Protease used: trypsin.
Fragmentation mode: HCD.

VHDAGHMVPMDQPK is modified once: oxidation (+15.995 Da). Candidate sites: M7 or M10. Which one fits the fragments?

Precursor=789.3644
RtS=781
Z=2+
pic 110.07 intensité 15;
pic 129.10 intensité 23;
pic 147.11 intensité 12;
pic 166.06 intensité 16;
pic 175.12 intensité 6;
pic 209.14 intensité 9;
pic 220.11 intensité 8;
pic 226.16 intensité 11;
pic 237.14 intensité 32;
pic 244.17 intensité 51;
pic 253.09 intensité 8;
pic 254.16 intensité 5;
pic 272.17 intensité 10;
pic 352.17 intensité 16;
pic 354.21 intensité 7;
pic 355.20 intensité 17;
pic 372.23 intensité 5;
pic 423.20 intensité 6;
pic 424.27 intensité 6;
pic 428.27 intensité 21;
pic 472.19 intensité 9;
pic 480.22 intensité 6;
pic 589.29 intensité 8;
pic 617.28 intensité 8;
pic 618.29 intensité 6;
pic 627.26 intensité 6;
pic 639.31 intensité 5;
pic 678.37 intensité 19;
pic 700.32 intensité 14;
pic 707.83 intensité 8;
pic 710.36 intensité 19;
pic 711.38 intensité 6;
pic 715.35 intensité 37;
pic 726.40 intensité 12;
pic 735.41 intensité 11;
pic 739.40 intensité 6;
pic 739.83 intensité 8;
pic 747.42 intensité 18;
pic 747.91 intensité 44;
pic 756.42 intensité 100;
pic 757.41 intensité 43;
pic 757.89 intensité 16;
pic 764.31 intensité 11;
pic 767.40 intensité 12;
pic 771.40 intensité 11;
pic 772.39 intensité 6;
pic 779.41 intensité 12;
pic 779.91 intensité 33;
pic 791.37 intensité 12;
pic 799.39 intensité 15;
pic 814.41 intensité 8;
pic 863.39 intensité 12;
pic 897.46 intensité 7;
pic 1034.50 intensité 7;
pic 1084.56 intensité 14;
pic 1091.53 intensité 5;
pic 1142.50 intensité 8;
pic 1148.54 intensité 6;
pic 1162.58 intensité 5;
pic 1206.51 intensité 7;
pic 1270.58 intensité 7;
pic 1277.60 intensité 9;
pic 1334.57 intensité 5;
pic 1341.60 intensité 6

Judged by y6 at 715.35, b7 at 764.31 and b8 at 863.39, the fit is to M7 and not to M10. Modification site M7, peptide VHDAGHM[Oxidation]VPMDQPK.

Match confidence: 0.99
Ions assigned: 110.07 is Imm-H; 129.10 is y1-H2O; 147.11 is y1; 209.14 is a2; 226.16 is y2-H2O; 237.14 is b2; 244.17 is y2; 354.21 is y3-H2O; 355.20 is y3-NH3; 372.23 is y3; 423.20 is b4; 472.19 is internal PMDQ; 480.22 is b5; 589.29 is a6; 617.28 is b6; 618.29 is y5; 700.32 is b7-CH4SO; 707.83 is y13-CH4SO^2; 715.35 is y6; 739.83 is y13^2; 764.31 is b7; 799.39 is b8-CH4SO; 814.41 is y7; 863.39 is b8; 897.46 is y8-CH4SO; 1142.50 is b11-CH4SO; 1206.51 is b11; 1270.58 is b12-CH4SO; 1277.60 is y12-CH4SO; 1334.57 is b12; 1341.60 is y12